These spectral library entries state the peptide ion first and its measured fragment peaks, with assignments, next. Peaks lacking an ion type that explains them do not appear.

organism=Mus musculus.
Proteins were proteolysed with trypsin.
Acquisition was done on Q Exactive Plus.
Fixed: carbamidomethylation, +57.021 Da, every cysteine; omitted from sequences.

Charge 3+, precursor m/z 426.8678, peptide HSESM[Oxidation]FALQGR
101.071|3 "imm Q"
102.055|17 "imm E"
104.053|3 "imm M"
110.071|27 "imm H"
120.081|100 "imm F"
157.133|34 "internal-AL-CO"
158.092|4 "y1-NH3+"
175.119|30 "y1+"
185.128|14 "internal-AL"
225.098|7 "b2+"
232.140|4 "y2+"
242.149|3 "internal-LQ"
285.602|3 "b5-H2O++"
343.173|4 "y3-NH3+"
360.197|18 "y3+"
423.160|19 "b4-H2O+"
441.170|12 "b4+"
473.282|51 "y4+"
544.321|18 "y5+"
570.198|4 "b5-H2O+"
588.205|21 "b5+"
691.383|5 "y6+"
707.278|4 "a6+"
735.262|5 "b6+"
How sure: firm

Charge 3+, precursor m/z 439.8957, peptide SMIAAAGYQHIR
101.071|4 "imm Q"
104.053|6 "imm M"
110.072|14 "imm H"
112.087|4 "imm R-NH3"
115.087|18 "internal-AA-CO"
136.076|29 "imm Y"
143.081|100 "internal-AA"
157.133|19 "internal-IA-CO"
175.119|33 "y1+"
185.128|28 "internal-IA"
191.085|58 "a2+"
214.119|5 "internal-AAA"
219.079|29 "b2+"
256.165|8 "internal-IAA"
288.203|11 "y2+"
332.163|4 "b3+"
387.207|9 "y6++"
422.725|16 "y7++"
425.262|17 "y3+"
458.241|13 "y8++"
493.763|6 "y9++"
536.293|4 "y4-NH3+"
553.321|17 "y4+"
716.379|10 "y5+"
773.404|38 "y6+"
844.441|28 "y7+"
915.478|19 "y8+"
986.517|10 "y9+"
How sure: firm

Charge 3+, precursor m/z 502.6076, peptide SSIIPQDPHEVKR
110.071|13 "imm H"
147.076|21 "a2+"
157.061|6 "b2-H2O+"
173.128|8 "internal-SI-CO"
175.071|16 "b2+"
175.119|51 "y1+"
183.113|6 "internal-SI-H2O"
198.123|7 "internal-PQ-CO"
199.180|27 "internal-II-CO"
201.123|17 "internal-SI"
226.118|27 "internal-PQ"
227.174|7 "internal-II"
235.118|6 "internal-PH"
270.144|67 "b3-H2O+"
288.155|32 "b3+"
303.213|3 "y2+"
341.145|75 "internal-PQD"
383.221|18 "y6++"
402.282|8 "y3+"
454.229|4 "internal-IPQD"
496.250|4 "y8-NH3++"
553.290|66 "y9++"
609.831|8 "y10++"
668.378|7 "y5+"
748.405|3 "y6-NH3+"
765.435|100 "y6+"
880.462|30 "y7+"
1008.519|11 "y8+"
1105.570|12 "y9+"
How sure: firm

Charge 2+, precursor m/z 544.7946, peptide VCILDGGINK
84.081|30 "imm K-NH3"
86.097|100 "imm L/I"
129.102|41 "y1-H2O+"
130.086|11 "y1-NH3+"
133.043|20 "imm C(cam)"
147.112|20 "y1+"
228.135|3 "internal-GGI"
232.110|10 "a2+"
244.128|3 "y2-NH3+"
260.106|48 "b2+"
261.155|21 "y2+"
343.160|9 "internal-LDGG"
373.190|7 "b3+"
431.262|4 "y4+"
488.284|17 "y5+"
603.306|19 "y6+"
716.391|39 "y7+"
829.476|35 "y8+"
989.504|4 "y9+"
How sure: firm

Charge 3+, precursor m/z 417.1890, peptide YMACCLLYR
104.053|6 "imm M"
112.087|2 "imm R-NH3"
133.043|33 "imm C(cam)"
136.076|37 "imm Y"
158.092|10 "y1-NH3+"
175.119|46 "y1+"
232.075|8 "internal-AC"
249.160|8 "internal-LY-CO"
267.116|19 "a2+"
277.154|4 "internal-LY"
295.111|25 "b2+"
321.067|5 "internal-CC"
321.156|13 "y2-NH3+"
338.181|59 "y2+"
366.147|16 "b3+"
392.104|5 "internal-ACC"
434.238|4 "y3-NH3+"
451.265|100 "y3+"
498.183|6 "a4+"
526.178|8 "b4+"
564.349|22 "y4+"
724.375|8 "y5+"
How sure: firm

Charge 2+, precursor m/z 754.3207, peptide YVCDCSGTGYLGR
133.043|36 "imm C(cam)"
136.076|98 "imm Y"
175.119|15 "y1+"
232.141|15 "y2+"
235.144|100 "a2+"
263.139|27 "b2+"
276.065|13 "internal-CD"
345.222|17 "y3+"
436.096|10 "internal-CDC"
565.306|13 "y5+"
723.378|33 "y7+"
810.406|54 "y8+"
970.438|38 "y9+"
1085.456|45 "y10+"
1245.505|74 "y11+"
How sure: firm